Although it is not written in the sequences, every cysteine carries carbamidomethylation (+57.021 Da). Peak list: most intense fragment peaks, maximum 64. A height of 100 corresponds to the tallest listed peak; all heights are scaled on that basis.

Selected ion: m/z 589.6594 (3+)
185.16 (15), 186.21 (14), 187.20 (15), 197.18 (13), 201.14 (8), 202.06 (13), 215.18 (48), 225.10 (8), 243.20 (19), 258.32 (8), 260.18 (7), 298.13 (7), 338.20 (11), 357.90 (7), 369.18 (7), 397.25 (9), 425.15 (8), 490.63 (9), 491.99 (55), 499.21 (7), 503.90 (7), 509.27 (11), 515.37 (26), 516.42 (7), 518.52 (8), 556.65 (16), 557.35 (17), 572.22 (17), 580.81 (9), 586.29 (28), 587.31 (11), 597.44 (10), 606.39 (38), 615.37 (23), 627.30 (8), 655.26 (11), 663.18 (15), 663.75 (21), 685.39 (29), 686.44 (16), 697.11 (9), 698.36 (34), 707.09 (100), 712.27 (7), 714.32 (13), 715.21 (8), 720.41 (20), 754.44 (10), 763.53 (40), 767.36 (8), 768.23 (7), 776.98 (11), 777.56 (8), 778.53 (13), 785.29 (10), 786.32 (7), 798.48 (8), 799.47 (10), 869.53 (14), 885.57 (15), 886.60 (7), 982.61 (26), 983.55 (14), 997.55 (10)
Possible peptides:
#1 QGQETAVAPSLVAPALSK, probability 98%
PTMs: none
Elemental formula: C77H131N21O26
Share of listed intensity explained: 33%
Bond coverage: 9 of 17
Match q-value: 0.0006
Measured neutral mass: 1765.956 Da
Order not fixed by the main ion series: Q1-E4, T5-A6, P14-K18
Peak identities: 258.32 y5++, 425.15 b4-H2O+, 491.99 y10++, 515.37 y5+, 516.42 y5+ M+1, 586.29 y6+, 587.31 y6+ M+1, 615.37 b6+, 663.18 y14++, 685.39 y7+, 686.44 y7+ M+1, 714.32 b7+, 715.21 b7+ M+1, 767.36 b8-H2O+ or b16++, 785.29 b8+, 798.48 y8+, 885.57 y9+, 886.60 y9+ M+1, 982.61 y10+, 983.55 y10+ M+1

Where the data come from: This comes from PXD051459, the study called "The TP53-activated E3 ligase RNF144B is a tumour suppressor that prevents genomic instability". The sample under study is from Mus musculus. The sample: material: oncogene-expressing (E1A, HRas G12V) mouse embryonic fibroblasts; genotype: control shRNA (Renilla); medium: DMEM with 10% FBS. Proteolytic enzyme: trypsin. Mass spectrometer: Orbitrap Eclipse. Fragmentation method: HCD. MS2 resolution: low (0.5 m/z tolerance).